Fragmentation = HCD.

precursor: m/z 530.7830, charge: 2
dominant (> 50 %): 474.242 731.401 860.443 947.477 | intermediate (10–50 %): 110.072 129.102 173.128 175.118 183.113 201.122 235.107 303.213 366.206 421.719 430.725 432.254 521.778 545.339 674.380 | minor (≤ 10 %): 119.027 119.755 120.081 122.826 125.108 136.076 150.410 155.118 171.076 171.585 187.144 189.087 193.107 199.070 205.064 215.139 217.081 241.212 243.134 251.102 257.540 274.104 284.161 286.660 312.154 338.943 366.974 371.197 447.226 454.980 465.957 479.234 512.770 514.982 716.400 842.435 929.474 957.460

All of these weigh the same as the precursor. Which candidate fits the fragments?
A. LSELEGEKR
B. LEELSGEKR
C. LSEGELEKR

It is C, LSEGELEKR.

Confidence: near certain
Peak annotations:
173.128: a2
175.118: y1
183.113: b2-H2O
189.087: internal SE-CO
199.070: internal SE-H2O
201.122: b2
215.139: internal EL-CO
217.081: internal SE
243.134: internal EL
274.104: internal SEG
303.213: y2
312.154: b3-H2O
366.206: y6++
421.719: y7-H2O++
430.725: y7++
432.254: y3
474.242: y8++
521.778: parent-H2O++
545.339: y4
674.380: y5
731.401: y6
842.435: y7-H2O
860.443: y7
947.477: y8